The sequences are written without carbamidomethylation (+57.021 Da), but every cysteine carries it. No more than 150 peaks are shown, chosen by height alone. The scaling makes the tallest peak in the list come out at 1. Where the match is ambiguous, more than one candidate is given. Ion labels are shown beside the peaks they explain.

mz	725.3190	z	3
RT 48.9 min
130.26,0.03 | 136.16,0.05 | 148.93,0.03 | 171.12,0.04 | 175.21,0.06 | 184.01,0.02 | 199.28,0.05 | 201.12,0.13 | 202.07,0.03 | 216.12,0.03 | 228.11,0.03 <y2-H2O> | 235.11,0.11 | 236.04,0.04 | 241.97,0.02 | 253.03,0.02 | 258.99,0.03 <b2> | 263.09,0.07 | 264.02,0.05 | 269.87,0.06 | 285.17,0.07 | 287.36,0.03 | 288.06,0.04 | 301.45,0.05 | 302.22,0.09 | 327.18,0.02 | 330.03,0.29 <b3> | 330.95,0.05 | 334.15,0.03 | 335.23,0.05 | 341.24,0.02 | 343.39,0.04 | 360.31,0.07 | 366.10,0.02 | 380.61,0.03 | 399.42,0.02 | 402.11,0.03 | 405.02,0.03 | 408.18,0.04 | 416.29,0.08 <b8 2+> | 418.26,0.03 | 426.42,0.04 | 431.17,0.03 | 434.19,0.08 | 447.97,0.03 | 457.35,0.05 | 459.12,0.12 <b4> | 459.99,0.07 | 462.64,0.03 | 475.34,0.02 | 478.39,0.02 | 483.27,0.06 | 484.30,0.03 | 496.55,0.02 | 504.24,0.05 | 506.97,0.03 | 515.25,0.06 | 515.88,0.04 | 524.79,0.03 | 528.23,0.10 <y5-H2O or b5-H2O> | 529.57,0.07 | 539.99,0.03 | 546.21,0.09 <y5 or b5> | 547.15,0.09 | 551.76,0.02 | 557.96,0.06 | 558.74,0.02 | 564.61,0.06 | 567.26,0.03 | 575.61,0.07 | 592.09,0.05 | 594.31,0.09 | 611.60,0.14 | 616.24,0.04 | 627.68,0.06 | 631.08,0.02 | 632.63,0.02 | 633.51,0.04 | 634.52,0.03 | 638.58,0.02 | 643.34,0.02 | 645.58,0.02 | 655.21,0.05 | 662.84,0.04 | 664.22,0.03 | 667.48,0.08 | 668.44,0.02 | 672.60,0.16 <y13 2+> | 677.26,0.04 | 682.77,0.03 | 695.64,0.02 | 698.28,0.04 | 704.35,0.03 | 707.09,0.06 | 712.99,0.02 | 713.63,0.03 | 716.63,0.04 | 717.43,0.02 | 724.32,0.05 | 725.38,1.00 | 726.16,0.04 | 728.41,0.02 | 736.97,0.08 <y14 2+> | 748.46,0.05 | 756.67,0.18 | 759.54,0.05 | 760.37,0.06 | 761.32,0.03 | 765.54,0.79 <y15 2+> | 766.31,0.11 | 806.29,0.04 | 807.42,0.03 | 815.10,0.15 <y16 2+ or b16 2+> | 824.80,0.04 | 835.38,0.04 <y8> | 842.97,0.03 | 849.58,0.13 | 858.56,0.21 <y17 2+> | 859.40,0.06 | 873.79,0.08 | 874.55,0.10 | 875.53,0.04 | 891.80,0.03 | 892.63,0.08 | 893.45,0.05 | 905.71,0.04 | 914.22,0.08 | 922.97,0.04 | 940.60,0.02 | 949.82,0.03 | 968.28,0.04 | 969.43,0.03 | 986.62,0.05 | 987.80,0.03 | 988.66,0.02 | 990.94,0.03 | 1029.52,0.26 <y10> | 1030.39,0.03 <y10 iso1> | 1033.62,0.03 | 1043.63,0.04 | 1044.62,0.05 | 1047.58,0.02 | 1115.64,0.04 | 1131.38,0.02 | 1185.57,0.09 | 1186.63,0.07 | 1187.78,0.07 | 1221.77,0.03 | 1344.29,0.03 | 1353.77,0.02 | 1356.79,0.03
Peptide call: (-17.03)-QFAESVGENTVHGSDSADNAR [99%]
Formula: C88H132N28O37; Theoretical neutral mass: 2172.9308 Da; Precursor mass error: +2.0 ppm; Matched intensity: 25%; Bonds covered: 8 of 20; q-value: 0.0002; From protein: Nucleoside diphosphate kinase (ndk, A9W4A4); Protein positions: 106-126; Observed mass: 2172.935 Da; Stretches of unproven order: Q1-F2, S5-V6, N9-V11, H12-G13, S14-R21

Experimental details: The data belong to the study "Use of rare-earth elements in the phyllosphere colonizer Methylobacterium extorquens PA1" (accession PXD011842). The biological source of the sample is Methylorubrum extorquens PA1. The sample: strain: PA1; material: bacterial cells. Digest: trypsin. Instrument = Orbitrap Fusion; fragmentation = HCD. The fragment scans are low resolution (about ±0.5 m/z).